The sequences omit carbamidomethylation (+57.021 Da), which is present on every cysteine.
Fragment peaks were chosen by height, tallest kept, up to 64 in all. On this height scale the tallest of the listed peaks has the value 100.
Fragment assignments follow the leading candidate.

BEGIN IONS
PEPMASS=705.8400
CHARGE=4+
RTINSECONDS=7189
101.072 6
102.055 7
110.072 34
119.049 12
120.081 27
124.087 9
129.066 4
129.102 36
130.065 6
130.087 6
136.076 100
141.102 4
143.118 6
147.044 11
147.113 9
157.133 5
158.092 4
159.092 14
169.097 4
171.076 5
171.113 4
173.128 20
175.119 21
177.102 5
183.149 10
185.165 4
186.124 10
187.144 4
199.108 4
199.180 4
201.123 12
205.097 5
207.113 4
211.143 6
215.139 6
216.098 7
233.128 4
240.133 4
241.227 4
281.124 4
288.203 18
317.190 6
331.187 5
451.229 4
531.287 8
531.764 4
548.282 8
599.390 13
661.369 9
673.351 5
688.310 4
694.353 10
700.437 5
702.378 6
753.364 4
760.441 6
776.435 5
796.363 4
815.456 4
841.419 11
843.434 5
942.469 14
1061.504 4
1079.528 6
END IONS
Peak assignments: immonium E = 102.055 | immonium H = 110.072 | immonium F = 120.081 | immonium Y = 136.076 | a2+ = 143.118 | y1-NH3+ = 158.092 | immonium W = 159.092 | b2+ = 171.113 | internal VT-CO = 173.128 | y1+ = 175.119 | internal VT = 201.123 | internal TN = 216.098 | y2+ = 288.203 | y4+ = 531.287 | y5+ = 694.353 | y6+ = 841.419 | y7+ = 942.469 | y8+ = 1079.528
Rank 1: GIVTNWDDM[+15.9949]EKIWHHTFYNELR (fairly confident)
Mass error: +6.5 ppm
Explained intensity: 52%
Bond coverage: 8 of 21

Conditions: Sample organism: Homo sapiens. Experimental condition: strain: HUVEC (primary human umbilical vein endothelial cells); material: endothelial cells; treatment: interleukin 1-beta; extract: nuclear protein fraction; method: label-free DDA, Q Exactive. Fragmentation: HCD.